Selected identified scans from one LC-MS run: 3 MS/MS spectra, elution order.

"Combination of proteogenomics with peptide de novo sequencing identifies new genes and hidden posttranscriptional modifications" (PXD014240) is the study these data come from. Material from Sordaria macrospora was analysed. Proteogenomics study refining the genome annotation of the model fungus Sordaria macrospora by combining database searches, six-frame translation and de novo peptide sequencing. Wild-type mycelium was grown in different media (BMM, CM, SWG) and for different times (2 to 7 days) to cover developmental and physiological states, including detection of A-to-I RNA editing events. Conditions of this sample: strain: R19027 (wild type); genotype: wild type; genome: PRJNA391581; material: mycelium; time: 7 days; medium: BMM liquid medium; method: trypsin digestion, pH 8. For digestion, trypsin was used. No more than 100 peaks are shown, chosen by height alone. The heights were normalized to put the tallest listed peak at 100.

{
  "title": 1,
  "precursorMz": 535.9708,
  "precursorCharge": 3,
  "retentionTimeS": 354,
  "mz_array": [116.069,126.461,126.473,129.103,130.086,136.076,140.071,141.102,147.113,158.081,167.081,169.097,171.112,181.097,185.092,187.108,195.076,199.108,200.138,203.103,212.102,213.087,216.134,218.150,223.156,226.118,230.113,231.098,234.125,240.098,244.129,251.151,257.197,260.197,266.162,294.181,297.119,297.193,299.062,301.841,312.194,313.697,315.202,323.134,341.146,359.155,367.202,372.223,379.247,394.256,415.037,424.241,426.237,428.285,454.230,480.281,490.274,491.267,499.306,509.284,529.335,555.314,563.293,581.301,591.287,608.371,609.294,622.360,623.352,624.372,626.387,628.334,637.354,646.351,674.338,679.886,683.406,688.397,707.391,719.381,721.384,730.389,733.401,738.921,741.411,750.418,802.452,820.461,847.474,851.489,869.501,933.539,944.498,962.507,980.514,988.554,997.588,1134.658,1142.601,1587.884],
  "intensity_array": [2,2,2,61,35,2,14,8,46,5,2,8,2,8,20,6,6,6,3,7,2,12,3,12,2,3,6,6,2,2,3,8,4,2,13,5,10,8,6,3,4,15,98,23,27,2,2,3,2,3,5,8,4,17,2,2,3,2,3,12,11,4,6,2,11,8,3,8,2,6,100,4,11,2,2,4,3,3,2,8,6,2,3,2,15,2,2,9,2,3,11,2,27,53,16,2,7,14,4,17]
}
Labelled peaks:
129.10 → y1-H2O
130.09 → y1-NH3
141.10 → internal PA-CO
147.11 → y1
169.10 → internal PA
171.11 → internal PT-CO
181.10 → internal PT-H2O
199.11 → internal PT
200.14 → y2-H2O
203.10 → a2
212.10 → internal TQ-H2O
213.09 → b2-H2O
216.13 → internal KD-CO
218.15 → y2
223.16 → internal LH-CO
230.11 → internal TQ
231.10 → b2
244.13 → internal KD
251.15 → internal LH
257.20 → internal KK
266.16 → internal HK
297.19 → y3-H2O
313.70 → y6^2+
315.20 → y3
341.15 → b3-H2O
359.16 → b3
372.22 → internal KKD
394.26 → internal HKK
424.24 → b7-H2O^2+
428.29 → y4
454.23 → b4-H2O
480.28 → internal PTLPA
499.31 → y9^2+
509.28 → internal HKKD
529.34 → y5
581.30 → b10-NH3^2+
591.29 → b5-H2O
608.37 → y6-H2O
609.29 → b5
624.37 → y11^2+
626.39 → y6
637.35 → b11-H2O^2+
646.35 → b11^2+
679.89 → y12-NH3^2+
688.40 → y12^2+
719.38 → b6-H2O
721.38 → b13-H2O^2+
730.39 → b13^2+
738.92 → y13^2+
741.41 → y7
847.47 → b7-H2O
851.49 → y8-H2O
869.50 → y8
962.51 → b8-H2O
980.51 → b8
997.59 → y9
1134.66 → y10
Ranked matches:
  ETQLHKKDPTLPAK [99%]

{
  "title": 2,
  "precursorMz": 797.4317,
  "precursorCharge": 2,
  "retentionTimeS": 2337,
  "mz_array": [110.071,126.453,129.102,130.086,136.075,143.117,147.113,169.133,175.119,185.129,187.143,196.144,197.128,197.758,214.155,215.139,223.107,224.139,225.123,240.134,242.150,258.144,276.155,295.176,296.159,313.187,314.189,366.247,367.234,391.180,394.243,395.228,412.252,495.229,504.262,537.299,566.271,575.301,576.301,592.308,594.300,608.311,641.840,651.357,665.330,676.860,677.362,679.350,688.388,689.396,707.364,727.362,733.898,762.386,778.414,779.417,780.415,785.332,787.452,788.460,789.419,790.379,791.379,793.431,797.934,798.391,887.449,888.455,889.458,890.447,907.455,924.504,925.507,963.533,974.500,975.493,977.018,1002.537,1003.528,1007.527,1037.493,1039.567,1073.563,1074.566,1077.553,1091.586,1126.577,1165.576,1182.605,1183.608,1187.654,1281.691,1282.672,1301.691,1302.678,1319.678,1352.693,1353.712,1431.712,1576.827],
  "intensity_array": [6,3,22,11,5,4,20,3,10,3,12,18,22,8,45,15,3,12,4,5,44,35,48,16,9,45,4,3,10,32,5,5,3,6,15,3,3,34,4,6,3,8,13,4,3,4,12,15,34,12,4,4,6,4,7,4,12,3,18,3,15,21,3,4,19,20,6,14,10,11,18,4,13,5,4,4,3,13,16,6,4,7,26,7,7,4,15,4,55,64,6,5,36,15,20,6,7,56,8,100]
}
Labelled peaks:
110.07 → imm. H
129.10 → y1-H2O
130.09 → y1-NH3
147.11 → y1
185.13 → internal LA
214.16 → a2
224.14 → b2-H2O
225.12 → b2-NH3
242.15 → b2
258.14 → y2-H2O
276.16 → y2
295.18 → b3-H2O
296.16 → b3-NH3
313.19 → b3
314.19 → b3 13C
391.18 → y3
394.24 → b4-H2O
395.23 → b4-NH3
412.25 → b4
504.26 → y4
537.30 → b11-NH3^2+
575.30 → y5
576.30 → y5 13C
651.36 → b13-NH3^2+
676.86 → y13^2+
688.39 → y6
689.40 → y6 13C
787.45 → y7
788.46 → y7 13C
790.38 → b8-NH3
791.38 → b8-NH3 13C
888.46 → b9-H2O
889.46 → b9-H2O 13C
924.50 → y8
1002.54 → b10-NH3
1073.56 → b11-NH3
1074.57 → b11-NH3 13C
1165.58 → y11-NH3
1182.61 → y11
1183.61 → y11 13C
1281.69 → y12
1301.69 → b13-NH3
1352.69 → y13
Ranked matches:
  QLAVGSNHVLALDEK [99%]

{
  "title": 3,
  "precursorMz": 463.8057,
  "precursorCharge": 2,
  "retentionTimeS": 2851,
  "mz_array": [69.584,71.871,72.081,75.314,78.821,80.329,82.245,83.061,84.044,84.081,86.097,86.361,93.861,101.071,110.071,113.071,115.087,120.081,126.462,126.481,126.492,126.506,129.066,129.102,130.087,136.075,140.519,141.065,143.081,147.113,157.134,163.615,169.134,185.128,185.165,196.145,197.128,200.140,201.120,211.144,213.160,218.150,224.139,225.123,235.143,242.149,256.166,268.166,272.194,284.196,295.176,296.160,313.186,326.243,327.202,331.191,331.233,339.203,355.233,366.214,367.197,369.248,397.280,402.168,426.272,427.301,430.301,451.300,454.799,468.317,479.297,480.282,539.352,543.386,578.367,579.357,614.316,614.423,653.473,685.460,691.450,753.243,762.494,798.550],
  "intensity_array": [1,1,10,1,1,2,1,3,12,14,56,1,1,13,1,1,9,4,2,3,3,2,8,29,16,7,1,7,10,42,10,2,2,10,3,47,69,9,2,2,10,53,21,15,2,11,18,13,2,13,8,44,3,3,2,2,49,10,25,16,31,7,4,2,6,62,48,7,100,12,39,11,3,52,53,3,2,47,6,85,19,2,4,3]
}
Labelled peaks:
72.08 → imm. V
84.04 → imm. Q-NH3
84.08 → imm. K-NH3
86.10 → imm. L/I
101.07 → a1
115.09 → internal AA-CO
129.10 → y1-H2O
130.09 → y1-NH3
143.08 → internal AA
147.11 → y1
157.13 → internal LA-CO
185.13 → internal LA
185.17 → internal LV-CO
200.14 → y2-H2O
201.12 → y2-NH3
213.16 → internal LV
218.15 → y2
224.14 → b2-H2O
225.12 → b2-NH3
242.15 → b2
256.17 → internal LAA
272.19 → y5^2+
284.20 → internal ALV
295.18 → b3-H2O
296.16 → b3-NH3
313.19 → b3
326.24 → internal LVL
331.23 → y3
355.23 → internal AALV
366.21 → b4-H2O
367.20 → b4-NH3
369.25 → internal LAAL
397.28 → internal ALVL
430.30 → y4
454.80 → parent-H2O^2+
479.30 → b5-H2O
480.28 → b5-NH3
543.39 → y5
578.37 → b6-H2O
614.42 → y6
685.46 → y7
691.45 → b7-H2O
762.49 → b8-H2O
798.55 → y8
Ranked matches:
  QLAALVLAK [99%]